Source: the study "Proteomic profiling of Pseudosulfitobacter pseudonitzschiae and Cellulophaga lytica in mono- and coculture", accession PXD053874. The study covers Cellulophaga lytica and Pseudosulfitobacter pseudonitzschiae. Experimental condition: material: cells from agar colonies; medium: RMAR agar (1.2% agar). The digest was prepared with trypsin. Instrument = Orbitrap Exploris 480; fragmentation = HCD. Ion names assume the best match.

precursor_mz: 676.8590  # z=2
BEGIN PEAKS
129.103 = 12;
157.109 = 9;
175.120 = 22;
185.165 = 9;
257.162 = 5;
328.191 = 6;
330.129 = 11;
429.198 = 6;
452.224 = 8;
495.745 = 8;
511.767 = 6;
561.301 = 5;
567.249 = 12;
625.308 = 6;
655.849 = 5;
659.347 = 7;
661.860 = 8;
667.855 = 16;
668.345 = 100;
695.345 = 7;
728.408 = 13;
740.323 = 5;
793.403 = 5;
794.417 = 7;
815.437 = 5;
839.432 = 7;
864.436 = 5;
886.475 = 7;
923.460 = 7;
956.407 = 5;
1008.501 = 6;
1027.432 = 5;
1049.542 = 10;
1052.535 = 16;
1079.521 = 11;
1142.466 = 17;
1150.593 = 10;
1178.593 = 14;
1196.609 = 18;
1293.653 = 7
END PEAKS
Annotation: 175.12 y1, 728.41 y8, 815.44 y9, 886.48 y10, 1049.54 y11, 1196.61 y12, 625.31 b5, 793.40 b7, 864.44 b8, 1008.50 b10, 1079.52 b11, 1178.59 b12, 157.11 y1-H2O, 257.16 y2-NH3, 452.22 b9-H2O^2, 495.75 b10-H2O^2, 667.86 parent-H2O^2, 668.35 parent-NH3^2
Top candidate: RFYASPAAGSAVR
Chance of being right: 0.99
Mods: none
Formula: C60H93N19O17
Mass error: +2.8 ppm
Backbone bonds with an ion: 10 of 12
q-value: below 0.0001
From protein: oxoglutarate dehydrogenase (succinyl-transferring) (Celly_1820, F0RC09)
Precursor neutral mass: 1351.703 Da